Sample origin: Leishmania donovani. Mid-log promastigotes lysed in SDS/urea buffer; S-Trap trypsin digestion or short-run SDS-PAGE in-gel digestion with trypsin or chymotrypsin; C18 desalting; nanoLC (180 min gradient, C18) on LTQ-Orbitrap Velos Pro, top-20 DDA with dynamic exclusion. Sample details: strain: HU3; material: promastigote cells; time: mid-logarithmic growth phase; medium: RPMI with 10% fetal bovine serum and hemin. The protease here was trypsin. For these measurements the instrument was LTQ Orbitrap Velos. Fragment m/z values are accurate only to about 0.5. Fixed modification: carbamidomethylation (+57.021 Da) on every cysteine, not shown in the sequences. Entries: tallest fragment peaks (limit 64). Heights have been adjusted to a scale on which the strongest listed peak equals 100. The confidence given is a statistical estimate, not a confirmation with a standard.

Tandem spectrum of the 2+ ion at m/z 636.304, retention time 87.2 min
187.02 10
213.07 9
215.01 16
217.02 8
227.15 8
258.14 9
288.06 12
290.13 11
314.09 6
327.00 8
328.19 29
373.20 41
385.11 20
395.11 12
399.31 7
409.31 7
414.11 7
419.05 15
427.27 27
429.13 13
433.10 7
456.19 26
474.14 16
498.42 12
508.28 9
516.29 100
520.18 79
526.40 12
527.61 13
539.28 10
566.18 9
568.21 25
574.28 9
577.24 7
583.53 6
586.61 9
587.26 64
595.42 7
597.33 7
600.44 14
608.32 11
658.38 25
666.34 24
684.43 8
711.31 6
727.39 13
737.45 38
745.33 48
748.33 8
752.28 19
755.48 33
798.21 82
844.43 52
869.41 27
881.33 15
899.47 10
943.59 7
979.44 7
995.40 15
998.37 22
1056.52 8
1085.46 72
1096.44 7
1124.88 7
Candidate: SVSEAYDFPTR - very high, 99%
Molecular formula: C56H82N14O20
Share of listed intensity explained: 35%
Cleavages seen: 6 of 10
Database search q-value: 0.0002
Measured neutral mass: 1270.593 Da
Order taken from the database: S1-V2, Y6-D7, P9-R11
Fragment matches: 373.20 y3; 520.18 y4; 798.21 y6; 869.41 y7; 998.37 y8; 1085.46 y9; 187.02 b2; 474.14 b5; 752.28 b7; 899.47 b8; 258.14 y2-H2O; 385.11 b4-H2O; 456.19 b5-H2O; 881.33 b8-H2O; 979.44 b9-NH3